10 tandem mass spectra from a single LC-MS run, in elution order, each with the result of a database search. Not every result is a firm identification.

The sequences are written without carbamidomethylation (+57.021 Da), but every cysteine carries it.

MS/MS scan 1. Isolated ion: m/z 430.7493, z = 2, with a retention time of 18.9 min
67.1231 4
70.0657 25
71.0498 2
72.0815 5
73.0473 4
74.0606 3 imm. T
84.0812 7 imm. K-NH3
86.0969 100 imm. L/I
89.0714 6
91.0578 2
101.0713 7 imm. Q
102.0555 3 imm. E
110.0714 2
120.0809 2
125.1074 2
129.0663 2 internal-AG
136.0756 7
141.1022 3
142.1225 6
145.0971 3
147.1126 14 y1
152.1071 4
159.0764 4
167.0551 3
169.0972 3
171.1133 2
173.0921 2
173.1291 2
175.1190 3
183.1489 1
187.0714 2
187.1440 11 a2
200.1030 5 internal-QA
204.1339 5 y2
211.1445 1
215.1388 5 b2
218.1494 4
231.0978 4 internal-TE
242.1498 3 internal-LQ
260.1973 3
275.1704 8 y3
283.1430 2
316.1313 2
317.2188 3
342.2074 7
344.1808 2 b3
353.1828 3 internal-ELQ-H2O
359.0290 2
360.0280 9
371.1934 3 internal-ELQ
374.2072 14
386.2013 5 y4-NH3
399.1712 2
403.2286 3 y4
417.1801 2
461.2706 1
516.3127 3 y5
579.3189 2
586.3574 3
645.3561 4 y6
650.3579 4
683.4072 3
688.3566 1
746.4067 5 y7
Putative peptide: LTELQAGK at M+1 - 99%
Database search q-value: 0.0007 | Protein match: Glucosidase 2 subunit beta (PRKCSH, A0A8C0NY04) | Location: 158-165

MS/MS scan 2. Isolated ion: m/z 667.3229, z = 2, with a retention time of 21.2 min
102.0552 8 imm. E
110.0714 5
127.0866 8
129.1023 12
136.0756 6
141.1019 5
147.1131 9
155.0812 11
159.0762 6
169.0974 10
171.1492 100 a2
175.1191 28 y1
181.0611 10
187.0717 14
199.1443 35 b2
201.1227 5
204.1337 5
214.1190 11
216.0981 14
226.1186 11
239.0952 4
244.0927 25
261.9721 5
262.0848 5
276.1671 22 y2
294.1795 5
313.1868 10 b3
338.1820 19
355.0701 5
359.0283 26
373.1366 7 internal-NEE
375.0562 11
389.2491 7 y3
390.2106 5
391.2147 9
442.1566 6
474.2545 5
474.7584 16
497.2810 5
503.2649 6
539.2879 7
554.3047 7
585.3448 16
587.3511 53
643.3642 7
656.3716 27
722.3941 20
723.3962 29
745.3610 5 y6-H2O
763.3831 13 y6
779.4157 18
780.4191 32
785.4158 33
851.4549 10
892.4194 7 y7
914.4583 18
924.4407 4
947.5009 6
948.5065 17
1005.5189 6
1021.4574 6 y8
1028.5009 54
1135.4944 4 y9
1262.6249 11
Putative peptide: VVNEECP(+15.99)TITR - 65% / something unlisted - 35%

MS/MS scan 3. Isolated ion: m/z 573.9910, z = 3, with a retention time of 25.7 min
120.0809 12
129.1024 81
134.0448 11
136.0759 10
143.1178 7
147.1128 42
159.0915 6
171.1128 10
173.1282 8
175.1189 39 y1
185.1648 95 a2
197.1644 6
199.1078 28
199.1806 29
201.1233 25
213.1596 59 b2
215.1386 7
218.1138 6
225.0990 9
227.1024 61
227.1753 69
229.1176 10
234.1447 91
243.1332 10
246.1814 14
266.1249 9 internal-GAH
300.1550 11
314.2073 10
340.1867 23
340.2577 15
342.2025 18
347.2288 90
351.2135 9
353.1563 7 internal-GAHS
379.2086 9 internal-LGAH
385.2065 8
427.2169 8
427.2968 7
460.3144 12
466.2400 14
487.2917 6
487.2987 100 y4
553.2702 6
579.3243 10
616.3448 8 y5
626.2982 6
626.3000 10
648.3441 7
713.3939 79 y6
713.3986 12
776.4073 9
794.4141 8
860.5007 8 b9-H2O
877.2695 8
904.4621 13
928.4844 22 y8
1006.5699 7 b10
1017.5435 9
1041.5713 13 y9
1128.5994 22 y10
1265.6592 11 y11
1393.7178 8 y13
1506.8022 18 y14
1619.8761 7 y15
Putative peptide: VLLGAHSLSQPEPSKR at M+1 - 99%
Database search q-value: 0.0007

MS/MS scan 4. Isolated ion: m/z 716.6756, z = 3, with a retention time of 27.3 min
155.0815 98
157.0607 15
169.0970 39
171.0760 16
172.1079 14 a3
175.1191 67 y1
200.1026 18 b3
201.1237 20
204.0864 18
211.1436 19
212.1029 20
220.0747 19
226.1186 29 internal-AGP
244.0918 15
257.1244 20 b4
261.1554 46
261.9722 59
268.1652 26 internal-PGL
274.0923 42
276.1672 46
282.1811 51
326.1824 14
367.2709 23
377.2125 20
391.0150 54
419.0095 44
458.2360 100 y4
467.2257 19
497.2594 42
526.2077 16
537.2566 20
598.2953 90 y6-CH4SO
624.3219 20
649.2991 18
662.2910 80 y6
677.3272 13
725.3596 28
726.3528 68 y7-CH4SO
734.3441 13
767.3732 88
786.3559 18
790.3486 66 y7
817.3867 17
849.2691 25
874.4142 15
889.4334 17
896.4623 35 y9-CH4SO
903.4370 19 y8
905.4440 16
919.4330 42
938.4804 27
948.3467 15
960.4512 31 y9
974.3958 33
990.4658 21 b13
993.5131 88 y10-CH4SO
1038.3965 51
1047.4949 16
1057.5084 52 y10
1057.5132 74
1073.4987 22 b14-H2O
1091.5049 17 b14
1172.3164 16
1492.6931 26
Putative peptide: GAAGPPGPP(+15.99)GSAGTPGLQGM(+15.99)PGER - 20% / GAAGPP(+15.99)GPPGSAGTPGLQGM(+15.99)PGER - 10% / something unlisted - 70%

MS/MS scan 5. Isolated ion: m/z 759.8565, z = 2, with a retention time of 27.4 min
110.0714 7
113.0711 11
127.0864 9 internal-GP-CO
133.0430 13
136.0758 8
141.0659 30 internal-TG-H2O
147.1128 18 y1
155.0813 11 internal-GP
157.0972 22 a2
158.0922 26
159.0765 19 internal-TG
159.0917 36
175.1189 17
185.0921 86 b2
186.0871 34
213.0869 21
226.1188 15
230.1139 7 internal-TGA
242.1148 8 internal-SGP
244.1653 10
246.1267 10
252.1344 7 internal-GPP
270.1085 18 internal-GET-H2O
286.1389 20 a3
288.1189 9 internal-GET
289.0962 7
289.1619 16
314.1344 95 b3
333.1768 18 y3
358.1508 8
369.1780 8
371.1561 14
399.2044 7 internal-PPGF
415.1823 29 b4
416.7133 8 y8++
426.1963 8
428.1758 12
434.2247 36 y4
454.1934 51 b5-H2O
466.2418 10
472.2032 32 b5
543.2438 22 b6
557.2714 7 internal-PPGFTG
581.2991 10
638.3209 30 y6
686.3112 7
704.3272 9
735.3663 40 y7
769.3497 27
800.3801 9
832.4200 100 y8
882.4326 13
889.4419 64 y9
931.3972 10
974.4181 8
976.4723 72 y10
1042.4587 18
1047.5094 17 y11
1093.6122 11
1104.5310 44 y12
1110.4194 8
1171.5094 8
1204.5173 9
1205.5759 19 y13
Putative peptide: (+26.02)-TGETGASGPPGFTGEK - 85% / something unlisted - 15%
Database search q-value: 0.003 | Protein match: Collagen alpha-2(I) chain (COL1A2, O46392) | Location: 831-846

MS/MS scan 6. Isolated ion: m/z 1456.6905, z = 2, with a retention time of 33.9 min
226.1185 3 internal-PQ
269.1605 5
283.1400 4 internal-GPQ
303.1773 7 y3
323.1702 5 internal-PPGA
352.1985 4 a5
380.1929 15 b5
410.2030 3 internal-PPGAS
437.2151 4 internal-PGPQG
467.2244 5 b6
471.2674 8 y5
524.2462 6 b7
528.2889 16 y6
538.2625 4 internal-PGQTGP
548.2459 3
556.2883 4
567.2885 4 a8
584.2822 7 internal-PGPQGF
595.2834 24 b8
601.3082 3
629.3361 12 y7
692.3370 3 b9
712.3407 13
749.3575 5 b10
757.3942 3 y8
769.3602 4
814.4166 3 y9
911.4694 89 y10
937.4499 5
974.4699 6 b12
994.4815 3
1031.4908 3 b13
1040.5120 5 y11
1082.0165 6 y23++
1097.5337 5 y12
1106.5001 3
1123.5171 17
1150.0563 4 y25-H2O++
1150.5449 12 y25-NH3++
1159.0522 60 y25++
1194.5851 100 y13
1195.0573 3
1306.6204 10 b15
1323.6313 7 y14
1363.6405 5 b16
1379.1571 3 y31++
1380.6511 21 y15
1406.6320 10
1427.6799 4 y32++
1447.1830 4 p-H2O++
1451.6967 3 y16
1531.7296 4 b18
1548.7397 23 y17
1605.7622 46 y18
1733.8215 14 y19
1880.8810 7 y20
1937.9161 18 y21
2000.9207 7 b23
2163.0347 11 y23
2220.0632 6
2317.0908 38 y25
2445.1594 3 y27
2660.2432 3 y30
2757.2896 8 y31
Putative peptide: GPPGASGAPGPQGFQGPAGEPGEPGQTGPAGAR at M+1 - 99%
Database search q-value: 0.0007 | Protein match: Collagen alpha-2(I) chain (COL1A2, O46392) | Location: 100-132

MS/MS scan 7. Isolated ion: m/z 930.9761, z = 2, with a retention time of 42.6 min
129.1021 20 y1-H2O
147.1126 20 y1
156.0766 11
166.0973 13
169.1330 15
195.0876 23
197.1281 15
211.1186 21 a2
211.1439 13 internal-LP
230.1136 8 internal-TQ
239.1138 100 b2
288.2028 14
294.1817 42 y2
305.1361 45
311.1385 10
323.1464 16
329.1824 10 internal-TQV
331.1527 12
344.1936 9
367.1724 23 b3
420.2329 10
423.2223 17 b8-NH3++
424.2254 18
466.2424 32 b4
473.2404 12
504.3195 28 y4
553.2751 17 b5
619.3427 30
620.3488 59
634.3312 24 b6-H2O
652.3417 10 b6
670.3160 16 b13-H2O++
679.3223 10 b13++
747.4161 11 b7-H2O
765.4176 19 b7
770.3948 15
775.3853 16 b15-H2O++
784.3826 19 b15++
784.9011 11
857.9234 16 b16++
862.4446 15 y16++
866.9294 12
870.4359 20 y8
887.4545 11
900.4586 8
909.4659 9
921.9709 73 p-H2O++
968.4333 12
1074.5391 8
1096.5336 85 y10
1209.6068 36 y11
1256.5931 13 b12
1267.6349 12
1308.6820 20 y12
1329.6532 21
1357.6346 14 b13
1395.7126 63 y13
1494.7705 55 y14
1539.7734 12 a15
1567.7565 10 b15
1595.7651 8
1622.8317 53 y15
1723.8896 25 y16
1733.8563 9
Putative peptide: HTQVSVLPEGGETPLFK with a sodium ion in place of a proton (+21.982 Da) (unlocalised) - 90%
Protein match: Gelsolin (GSN, A0A8I3P0N3) | Location: 463-479

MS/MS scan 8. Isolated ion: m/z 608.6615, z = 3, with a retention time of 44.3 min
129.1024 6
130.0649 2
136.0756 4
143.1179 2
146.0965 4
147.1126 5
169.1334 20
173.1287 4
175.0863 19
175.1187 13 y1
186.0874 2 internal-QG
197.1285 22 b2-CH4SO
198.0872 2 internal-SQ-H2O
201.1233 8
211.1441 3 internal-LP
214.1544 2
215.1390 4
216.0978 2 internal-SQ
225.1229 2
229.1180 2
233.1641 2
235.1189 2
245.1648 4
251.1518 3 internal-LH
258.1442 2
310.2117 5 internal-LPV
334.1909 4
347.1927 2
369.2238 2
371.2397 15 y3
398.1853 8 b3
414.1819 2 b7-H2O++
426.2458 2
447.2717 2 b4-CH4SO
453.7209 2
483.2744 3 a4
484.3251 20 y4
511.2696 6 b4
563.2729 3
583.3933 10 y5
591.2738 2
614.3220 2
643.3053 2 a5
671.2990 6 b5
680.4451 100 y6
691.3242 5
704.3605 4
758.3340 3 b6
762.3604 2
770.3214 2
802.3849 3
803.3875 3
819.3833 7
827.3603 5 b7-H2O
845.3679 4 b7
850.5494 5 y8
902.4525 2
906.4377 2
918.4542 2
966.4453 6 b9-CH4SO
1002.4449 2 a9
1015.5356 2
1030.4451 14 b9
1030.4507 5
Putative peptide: M(+15.99)LHLCSSQGLPVLPVR at M+1 - 95%
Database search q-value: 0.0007

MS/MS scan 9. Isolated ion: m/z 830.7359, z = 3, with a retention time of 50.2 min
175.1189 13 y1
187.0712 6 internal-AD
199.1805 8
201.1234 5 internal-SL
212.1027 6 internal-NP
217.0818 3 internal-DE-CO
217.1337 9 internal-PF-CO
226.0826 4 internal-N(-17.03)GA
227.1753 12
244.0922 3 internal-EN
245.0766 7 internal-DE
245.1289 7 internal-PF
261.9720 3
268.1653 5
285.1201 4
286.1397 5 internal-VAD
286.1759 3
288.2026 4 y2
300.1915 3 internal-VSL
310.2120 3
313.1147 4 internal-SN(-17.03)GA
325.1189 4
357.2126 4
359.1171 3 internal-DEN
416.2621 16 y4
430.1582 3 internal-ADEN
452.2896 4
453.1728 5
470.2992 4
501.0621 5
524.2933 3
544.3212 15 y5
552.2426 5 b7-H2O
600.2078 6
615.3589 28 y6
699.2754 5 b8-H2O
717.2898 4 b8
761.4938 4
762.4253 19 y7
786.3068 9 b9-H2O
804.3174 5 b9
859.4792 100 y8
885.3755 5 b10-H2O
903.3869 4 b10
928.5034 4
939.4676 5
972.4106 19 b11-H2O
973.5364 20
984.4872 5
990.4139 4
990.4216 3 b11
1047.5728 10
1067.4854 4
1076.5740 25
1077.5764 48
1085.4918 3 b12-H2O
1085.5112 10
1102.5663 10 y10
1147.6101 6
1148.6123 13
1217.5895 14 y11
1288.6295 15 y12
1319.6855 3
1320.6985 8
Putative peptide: VSN(-17.03)GAGTM(+15.99)SVSLVADENPFAQGALR - 65% / something unlisted - 35%

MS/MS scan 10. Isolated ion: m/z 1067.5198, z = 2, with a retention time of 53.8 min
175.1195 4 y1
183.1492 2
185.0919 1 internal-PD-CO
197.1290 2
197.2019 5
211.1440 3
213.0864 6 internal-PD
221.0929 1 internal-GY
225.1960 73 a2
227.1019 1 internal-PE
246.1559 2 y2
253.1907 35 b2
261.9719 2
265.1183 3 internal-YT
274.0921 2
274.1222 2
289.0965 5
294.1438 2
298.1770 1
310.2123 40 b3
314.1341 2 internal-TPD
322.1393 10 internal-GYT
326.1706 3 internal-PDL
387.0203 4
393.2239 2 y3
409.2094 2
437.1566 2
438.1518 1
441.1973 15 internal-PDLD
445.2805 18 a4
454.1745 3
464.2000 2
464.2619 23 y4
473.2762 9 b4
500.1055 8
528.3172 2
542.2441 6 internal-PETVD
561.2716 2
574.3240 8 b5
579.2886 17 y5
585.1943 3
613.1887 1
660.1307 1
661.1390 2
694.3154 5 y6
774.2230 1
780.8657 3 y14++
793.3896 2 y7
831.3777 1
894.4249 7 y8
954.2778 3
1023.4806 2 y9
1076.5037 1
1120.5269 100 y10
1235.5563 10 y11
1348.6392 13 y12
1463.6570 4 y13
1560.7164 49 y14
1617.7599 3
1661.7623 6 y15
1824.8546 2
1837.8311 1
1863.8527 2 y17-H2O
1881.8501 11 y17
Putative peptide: (+26.02)-IIGYTPDLDPETVDDAFAR - 90%
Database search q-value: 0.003

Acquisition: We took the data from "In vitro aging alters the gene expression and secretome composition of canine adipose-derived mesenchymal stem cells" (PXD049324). Material from Canis lupus familiaris was analysed. 48 h serum-free DMEM conditioned medium; TCA/deoxycholate precipitation, DTT/IAA, trypsin digestion; EASY-nLC 1200 C18 2 h gradient; Q Exactive Plus DDA top-12. Sample conditions: strain: adipose-derived mesenchymal stem cells; material: secretome (conditioned culture medium); health: healthy donor; medium: serum-free DMEM low glucose, 48 h; extract: TCA/deoxycholate protein precipitation, trypsin digest. The proteins were cleaved with trypsin. Instrument | Q Exactive Plus.